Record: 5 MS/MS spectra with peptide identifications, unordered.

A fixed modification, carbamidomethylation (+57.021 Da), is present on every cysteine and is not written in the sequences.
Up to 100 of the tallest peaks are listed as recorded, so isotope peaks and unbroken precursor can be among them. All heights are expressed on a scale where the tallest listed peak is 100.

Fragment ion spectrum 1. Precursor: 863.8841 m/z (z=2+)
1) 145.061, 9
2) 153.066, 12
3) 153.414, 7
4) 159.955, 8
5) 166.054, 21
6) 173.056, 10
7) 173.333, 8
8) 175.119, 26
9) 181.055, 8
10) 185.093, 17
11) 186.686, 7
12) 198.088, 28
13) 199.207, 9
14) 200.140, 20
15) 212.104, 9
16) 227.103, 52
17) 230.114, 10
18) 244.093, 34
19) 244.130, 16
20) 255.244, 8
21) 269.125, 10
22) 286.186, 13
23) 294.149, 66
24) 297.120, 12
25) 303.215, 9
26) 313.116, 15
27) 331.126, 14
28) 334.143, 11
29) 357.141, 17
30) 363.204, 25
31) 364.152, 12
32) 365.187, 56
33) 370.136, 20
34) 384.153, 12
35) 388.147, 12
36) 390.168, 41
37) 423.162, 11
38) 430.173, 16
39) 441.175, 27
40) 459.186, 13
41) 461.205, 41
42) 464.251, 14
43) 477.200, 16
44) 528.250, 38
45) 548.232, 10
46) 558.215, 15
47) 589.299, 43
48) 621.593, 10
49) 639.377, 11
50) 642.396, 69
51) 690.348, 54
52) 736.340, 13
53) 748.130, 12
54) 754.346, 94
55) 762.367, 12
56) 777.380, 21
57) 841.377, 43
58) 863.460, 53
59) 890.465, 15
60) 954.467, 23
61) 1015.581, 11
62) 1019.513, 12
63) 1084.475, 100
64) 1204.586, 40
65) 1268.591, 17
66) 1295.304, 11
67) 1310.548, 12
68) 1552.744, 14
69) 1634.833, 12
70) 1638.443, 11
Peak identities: 166.054 is y1; 294.149 is y2; 365.187 is y3; 528.250 is y4; 754.346 is y6; 841.377 is y7; 954.467 is y8; 1268.591 is y11; 145.061 is b2; 331.126 is b4; 388.147 is b5; 459.186 is b6; 464.251 is y4-CH4SO; 690.348 is y6-CH4SO; 736.340 is y6-H2O; 777.380 is y7-CH4SO; 890.465 is y8-CH4SO; 1019.513 is y9-CH4SO; 1204.586 is y11-CH4SO; 198.088 is b3-H2O; 313.116 is b4-H2O; 370.136 is b5-H2O; 441.175 is b6-H2O; 244.093 is ADG internal; 363.204 is YAK internal; 364.152 is EYA internal; 390.168 is PEY internal; 461.205 is PEYA internal; 477.200 is SPEY internal; 589.299 is PEYAK internal
First choice: GSADGAGQELSPEYAKM(+15.99) (prob. 99%)
Share of listed intensity explained: 56%
From protein: Reticulocalbin-3 (calu-1, G5EBH7)
Location: 129-145
Observed mass: 1725.754 Da

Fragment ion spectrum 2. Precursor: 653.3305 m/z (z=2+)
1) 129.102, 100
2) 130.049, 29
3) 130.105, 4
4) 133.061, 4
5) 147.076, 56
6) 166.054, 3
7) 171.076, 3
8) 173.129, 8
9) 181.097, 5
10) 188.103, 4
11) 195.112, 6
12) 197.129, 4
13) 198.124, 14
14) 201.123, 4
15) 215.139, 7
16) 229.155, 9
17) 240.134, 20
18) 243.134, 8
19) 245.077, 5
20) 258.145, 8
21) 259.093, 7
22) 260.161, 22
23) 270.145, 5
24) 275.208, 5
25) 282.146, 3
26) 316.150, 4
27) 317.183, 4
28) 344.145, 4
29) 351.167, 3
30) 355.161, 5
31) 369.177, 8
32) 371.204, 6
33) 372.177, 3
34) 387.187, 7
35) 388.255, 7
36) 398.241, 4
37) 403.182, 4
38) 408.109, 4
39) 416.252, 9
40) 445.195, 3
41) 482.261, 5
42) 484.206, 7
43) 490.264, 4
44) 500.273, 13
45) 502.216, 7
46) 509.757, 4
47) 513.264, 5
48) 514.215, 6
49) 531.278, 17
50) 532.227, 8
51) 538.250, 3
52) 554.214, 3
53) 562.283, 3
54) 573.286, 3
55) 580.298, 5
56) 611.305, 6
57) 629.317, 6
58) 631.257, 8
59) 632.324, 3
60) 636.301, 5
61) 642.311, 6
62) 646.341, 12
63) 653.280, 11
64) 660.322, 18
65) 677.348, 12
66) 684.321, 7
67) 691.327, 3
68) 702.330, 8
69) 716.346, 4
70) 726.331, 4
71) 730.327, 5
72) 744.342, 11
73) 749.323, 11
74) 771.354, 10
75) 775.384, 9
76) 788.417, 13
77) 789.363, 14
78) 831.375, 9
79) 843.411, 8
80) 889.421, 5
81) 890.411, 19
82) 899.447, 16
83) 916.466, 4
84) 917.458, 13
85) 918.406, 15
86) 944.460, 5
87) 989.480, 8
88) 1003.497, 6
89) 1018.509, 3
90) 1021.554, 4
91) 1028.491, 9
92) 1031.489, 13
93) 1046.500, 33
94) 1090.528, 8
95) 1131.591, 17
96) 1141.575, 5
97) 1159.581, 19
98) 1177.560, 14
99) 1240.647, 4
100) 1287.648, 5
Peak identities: 147.076 is y1; 260.161 is y2; 646.341 is y5; 775.384 is y6; 890.411 is y7; 989.480 is y8; 1090.528 is y9; 1177.560 is y10; 317.183 is b3; 416.252 is b4; 531.278 is b5; 660.322 is b6; 788.417 is b7; 917.458 is b8; 1046.500 is b9; 1159.581 is b10; 580.298 is b10++; 130.049 is y1-NH3; 243.134 is y2-NH3; 372.177 is y3-NH3; 629.317 is y5-NH3; 198.124 is b2-H2O; 398.241 is b4-H2O; 513.264 is b5-H2O; 642.311 is b6-H2O; 899.447 is b8-H2O; 1028.491 is b9-H2O; 1141.575 is b10-H2O; 388.255 is a4; 632.324 is a6; 1018.509 is a9; 1131.591 is a10; 173.129 is TV-CO internal; 201.123 is TV internal; 240.134 is EK-H2O internal; 245.077 is DE internal; 258.145 is EK internal; 259.093 is EE internal; 316.150 is TVD internal; 344.145 is VDE internal; 369.177 is EKE-H2O internal; 387.187 is EKE internal; 403.182 is STVD internal; 445.195 is TVDE internal; 500.273 is KEEL internal; 502.216 is DEKE internal
First choice: KSTVDEKEELQ (prob. 99%)
Share of listed intensity explained: 55%
From protein: Major sperm protein (vpr-1, O44782)
Location: 178-188
Observed mass: 1304.646 Da

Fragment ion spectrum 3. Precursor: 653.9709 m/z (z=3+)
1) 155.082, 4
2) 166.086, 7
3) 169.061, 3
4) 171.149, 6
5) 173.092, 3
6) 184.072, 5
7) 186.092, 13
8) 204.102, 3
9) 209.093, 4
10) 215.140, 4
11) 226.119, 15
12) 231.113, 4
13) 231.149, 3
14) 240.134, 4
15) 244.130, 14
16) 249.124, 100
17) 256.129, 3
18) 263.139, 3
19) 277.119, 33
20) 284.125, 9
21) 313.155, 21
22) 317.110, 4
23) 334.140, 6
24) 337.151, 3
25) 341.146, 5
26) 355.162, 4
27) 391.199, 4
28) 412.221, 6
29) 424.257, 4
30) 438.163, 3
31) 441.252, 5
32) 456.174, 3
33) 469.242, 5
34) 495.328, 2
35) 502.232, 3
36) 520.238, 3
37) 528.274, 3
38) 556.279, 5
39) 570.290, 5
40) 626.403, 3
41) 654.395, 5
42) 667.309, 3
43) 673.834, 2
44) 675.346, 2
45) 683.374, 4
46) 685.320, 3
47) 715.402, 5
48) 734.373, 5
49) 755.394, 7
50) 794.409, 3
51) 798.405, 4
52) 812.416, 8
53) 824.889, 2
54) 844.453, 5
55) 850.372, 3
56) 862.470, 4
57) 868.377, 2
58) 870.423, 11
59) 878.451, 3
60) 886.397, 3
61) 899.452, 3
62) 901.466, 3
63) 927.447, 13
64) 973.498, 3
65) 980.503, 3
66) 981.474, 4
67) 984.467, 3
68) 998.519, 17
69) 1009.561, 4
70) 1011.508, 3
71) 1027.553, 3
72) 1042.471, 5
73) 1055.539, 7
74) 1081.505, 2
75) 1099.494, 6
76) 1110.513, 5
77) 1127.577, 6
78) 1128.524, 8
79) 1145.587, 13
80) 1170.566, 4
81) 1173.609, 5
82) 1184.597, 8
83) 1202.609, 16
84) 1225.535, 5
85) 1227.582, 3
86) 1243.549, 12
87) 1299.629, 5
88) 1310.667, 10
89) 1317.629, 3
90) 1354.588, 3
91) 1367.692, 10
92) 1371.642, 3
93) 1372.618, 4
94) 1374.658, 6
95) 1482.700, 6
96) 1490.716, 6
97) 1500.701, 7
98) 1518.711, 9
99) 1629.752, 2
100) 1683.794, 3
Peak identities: 166.086 is y1; 313.155 is y2; 441.252 is y3; 556.279 is y4; 685.320 is y5; 798.405 is y6; 899.452 is y7; 1027.553 is y8; 1310.667 is y11; 1367.692 is y12; 1683.794 is y16; 277.119 is b2; 334.140 is b3; 667.309 is y5-H2O; 570.290 is y9-NH3++; 675.346 is y12-H2O++; 1629.752 is b16-H2O; 249.124 is a2; 284.125 is PGE internal; 317.110 is GSGN(+0.98) internal; 341.146 is GPGE internal; 391.199 is DKF internal; 412.221 is PGEK internal; 520.238 is EDKF internal
First choice: FEGSGN(+0.98)GPGEKTLEDKFF (prob. 90%)
Share of listed intensity explained: 39%
From protein: V-type proton ATPase subunit (vha-16, Q95YD5)
Location: 275-292
Observed mass: 1958.891 Da

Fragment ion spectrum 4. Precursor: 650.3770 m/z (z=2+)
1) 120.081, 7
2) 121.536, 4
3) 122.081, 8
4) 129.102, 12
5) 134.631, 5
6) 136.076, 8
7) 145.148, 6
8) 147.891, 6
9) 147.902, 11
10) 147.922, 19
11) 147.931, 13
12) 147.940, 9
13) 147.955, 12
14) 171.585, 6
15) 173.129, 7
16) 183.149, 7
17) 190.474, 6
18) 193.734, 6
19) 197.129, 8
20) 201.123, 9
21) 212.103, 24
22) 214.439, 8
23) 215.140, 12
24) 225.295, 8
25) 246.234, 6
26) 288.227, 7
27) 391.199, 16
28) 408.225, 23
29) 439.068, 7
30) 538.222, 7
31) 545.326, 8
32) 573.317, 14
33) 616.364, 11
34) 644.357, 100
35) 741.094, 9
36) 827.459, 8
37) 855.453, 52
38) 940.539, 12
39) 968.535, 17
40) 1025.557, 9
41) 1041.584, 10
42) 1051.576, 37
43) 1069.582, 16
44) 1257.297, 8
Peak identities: 573.317 is b5; 644.357 is b6; 855.453 is b8; 968.535 is b9; 1069.582 is b10; 1051.576 is b10-H2O; 545.326 is a5; 616.364 is a6; 827.459 is a8; 940.539 is a9; 1041.584 is a10
First choice: RMTALAPNLTVL (prob. 90%)
Share of listed intensity explained: 48%
From protein: Nop domain-containing protein (nol-58, O45012)
Location: 276-287
Observed mass: 1298.739 Da

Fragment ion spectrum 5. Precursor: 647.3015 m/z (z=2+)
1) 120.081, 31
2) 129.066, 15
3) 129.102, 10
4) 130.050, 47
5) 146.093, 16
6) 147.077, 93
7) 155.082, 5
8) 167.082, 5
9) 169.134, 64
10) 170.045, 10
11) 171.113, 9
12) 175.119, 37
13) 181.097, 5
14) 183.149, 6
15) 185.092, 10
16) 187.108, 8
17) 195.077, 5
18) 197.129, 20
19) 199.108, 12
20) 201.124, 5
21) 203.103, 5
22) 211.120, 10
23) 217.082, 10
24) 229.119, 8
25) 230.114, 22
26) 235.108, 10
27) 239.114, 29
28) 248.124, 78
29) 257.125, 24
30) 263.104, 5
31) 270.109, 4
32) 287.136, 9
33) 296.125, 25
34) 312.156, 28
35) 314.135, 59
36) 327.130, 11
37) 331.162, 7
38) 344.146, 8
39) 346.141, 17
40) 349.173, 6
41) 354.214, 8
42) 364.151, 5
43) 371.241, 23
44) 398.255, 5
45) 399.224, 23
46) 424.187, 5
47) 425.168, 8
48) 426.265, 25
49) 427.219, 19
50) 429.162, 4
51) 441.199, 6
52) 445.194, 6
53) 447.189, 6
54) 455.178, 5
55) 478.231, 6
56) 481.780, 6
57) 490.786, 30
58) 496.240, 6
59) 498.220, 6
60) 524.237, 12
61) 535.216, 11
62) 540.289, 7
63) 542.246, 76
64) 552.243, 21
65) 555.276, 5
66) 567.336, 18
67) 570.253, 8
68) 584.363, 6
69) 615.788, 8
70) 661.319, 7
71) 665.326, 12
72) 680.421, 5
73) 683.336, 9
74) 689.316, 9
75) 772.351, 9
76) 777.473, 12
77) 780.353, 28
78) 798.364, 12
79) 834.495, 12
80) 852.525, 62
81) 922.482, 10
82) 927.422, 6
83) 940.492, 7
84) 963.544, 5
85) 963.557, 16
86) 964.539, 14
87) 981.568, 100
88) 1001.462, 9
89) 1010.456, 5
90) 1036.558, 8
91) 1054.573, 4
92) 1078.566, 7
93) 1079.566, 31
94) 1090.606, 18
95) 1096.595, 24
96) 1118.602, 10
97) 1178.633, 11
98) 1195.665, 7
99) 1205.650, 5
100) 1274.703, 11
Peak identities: 147.077 is y1; 248.124 is y2; 349.173 is y3; 496.240 is y4; 257.125 is b2; 570.253 is b5; 683.336 is b6; 798.364 is b7; 129.066 is y1-H2O; 130.050 is y1-NH3; 230.114 is y2-H2O; 331.162 is y3-H2O; 478.231 is y4-H2O; 239.114 is b2-H2O; 552.243 is b5-H2O; 665.326 is b6-H2O; 780.353 is b7-H2O; 927.422 is b8-H2O; 296.125 is PTD-H2O internal; 314.135 is PTD internal; 344.146 is DID internal; 346.141 is DFT-H2O internal; 364.151 is DFT internal; 427.219 is PTDI internal; 445.194 is TDID internal; 542.246 is PTDID internal; 689.316 is PTDIDF internal; 120.081 is imm. F
First choice: QQPTDIDFTTQ (prob. 99%)
Share of listed intensity explained: 42%
From protein: Small ribosomal subunit protein uS2 (rps-0, P46769)
Location: 233-243
Observed mass: 1292.588 Da

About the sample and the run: The biological source of the sample is Caenorhabditis elegans. Proteolytic enzyme: chymotrypsin.